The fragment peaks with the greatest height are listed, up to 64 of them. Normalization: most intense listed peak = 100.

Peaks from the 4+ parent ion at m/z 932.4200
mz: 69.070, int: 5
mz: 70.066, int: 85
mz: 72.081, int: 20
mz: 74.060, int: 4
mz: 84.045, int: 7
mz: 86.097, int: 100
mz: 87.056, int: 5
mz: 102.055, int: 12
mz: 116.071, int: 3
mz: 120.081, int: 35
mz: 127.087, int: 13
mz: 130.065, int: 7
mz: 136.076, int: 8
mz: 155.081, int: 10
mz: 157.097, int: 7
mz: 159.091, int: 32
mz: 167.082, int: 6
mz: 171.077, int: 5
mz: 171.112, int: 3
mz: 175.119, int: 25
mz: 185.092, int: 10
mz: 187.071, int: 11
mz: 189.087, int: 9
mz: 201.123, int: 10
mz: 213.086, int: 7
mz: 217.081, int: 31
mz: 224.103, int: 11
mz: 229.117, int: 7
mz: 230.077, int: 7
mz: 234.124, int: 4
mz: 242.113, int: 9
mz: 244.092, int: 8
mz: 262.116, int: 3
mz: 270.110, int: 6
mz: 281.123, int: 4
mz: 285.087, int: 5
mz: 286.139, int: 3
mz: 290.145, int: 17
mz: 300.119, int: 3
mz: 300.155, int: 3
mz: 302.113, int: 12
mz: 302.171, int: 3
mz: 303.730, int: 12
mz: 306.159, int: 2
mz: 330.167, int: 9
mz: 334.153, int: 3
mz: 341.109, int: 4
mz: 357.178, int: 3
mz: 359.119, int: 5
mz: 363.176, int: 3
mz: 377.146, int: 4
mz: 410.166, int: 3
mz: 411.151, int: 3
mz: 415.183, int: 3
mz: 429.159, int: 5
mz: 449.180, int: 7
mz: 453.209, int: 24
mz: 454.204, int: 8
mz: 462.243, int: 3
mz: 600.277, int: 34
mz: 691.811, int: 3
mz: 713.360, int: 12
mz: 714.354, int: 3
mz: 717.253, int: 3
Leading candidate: TDLPAGHVYEVEDNFWDIGEGPSGPDSEIFYDR (prob. 90%)
Theoretical neutral mass: 3725.6434 Da; Mass error: +2.0 ppm; Share of listed intensity explained: 92%; Bonds covered: 8 of 32; Protein match: Alanine--tRNA ligase (alaS, A0ABM9MYZ5); Protein positions: 144-176; Taxon: Fructobacillus tropaeoli; Neutral mass: 3725.651 Da; Stretches of unproven order: T1-D2, P4-G21, P22-E28
Annotated peaks: 70.066 (imm. P), 72.081 (imm. V), 74.060 (a1), 84.045 (imm. E-H2O), 86.097 (imm. L/I), 87.056 (imm. N), 102.055 (imm. E), 120.081 (imm. F), 127.087 (internal-GP-CO), 136.076 (imm. Y), 155.081 (internal-GP), 157.097 (internal-PS-CO), 159.091 (imm. W), 167.082 (internal-PS-H2O), 171.112 (internal-IG), 175.119 (y1), 185.092 (internal-PS), 187.071 (internal-GE), 189.087 (a2), 201.123 (internal-DL-CO), 213.086 (internal-PD), 217.081 (b2), 224.103 (internal-GPS-H2O), 229.117 (internal-DL), 230.077 (internal-DN), 234.124 (internal-NF-CO), 242.113 (internal-GPS), 244.092 (internal-GEG), 262.116 (internal-NF), 270.110 (internal-GPD), 286.139 (internal-DIG), 290.145 (y2), 300.119 (internal-PDS), 300.155 (internal-IGE), 302.113 (internal-WD), 302.171 (a3), 306.159 (internal-FW-CO), 330.167 (b3), 334.153 (internal-FW), 341.109 (internal-EDN-H2O), 357.178 (internal-IGEG), 359.119 (internal-EDN), 363.176 (internal-PAGH), 377.146 (internal-DNF), 415.183 (internal-DIGE), 429.159 (internal-PDSE), 449.180 (internal-FWD), 453.209 (y3), 462.243 (internal-PAGHV), 600.277 (y4), 691.811 (y12++), 713.360 (y5)

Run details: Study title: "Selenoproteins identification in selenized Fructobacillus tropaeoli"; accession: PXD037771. This sample is of Fructobacillus tropaeoli origin. Sample details: strain: CRL 2034; material: cell-free extract; medium: MRSf; time: 24 h growth; extract: size-exclusion chromatography selenium peak fraction, trypsin digest. Protease for the digest: trypsin. Mass spectrometer Q Exactive HF, fragmentation HCD.